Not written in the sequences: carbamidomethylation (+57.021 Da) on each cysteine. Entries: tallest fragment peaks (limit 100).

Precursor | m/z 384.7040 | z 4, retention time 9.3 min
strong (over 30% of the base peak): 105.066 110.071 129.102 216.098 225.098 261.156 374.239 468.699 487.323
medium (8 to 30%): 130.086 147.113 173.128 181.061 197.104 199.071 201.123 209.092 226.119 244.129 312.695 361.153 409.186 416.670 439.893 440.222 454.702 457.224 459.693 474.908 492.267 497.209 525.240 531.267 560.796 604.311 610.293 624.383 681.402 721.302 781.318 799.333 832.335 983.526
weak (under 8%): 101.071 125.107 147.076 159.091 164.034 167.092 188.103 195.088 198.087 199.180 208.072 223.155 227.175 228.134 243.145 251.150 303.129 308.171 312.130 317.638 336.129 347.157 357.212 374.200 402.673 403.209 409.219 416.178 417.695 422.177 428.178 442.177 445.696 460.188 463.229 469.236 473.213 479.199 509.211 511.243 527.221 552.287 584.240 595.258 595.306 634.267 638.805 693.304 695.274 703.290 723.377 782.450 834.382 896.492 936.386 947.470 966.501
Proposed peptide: LSQSHSNTGHIINK, 0.99
Modified residues: none; Precursor error: +1.1 ppm; Explained intensity: 47%; Bonds covered: 13 of 13; Species: Homo sapiens
Fragment assignments:
  101.071 Imm-Q
  110.071 Imm-H
  129.102 y1-H2O
  130.086 y1-NH3
  147.113 y1
  173.128 a2
  201.123 b2
  243.145 y2-H2O
  244.129 y2-NH3
  261.156 y2
  303.129 int SQS
  308.171 int GHI
  312.130 int SHS
  312.695 y5^2
  357.212 y3-NH3
  374.200 y10^3
  374.239 y3
  403.209 y11^3
  409.219 int TGHI
  474.908 y13^3
  487.323 y4
  492.267 y9^2
  525.240 b10^2
  552.287 y10-NH3^2
  560.796 y10^2
  595.306 y11-H2O^2
  604.311 y11^2
  624.383 y5
  681.402 y6
  782.450 y7
  896.492 y8
  966.501 y9-NH3
  983.526 y9

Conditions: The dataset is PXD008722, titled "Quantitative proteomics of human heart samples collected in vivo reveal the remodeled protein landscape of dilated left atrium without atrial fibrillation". The sample under study is from Homo sapiens. Experimental condition: material: right atrium biopsy; clinical group: mitral valve regurgitation; fraction: 6. The enzyme used for digestion was trypsin. Fragmentation: HCD; instrument: Q Exactive.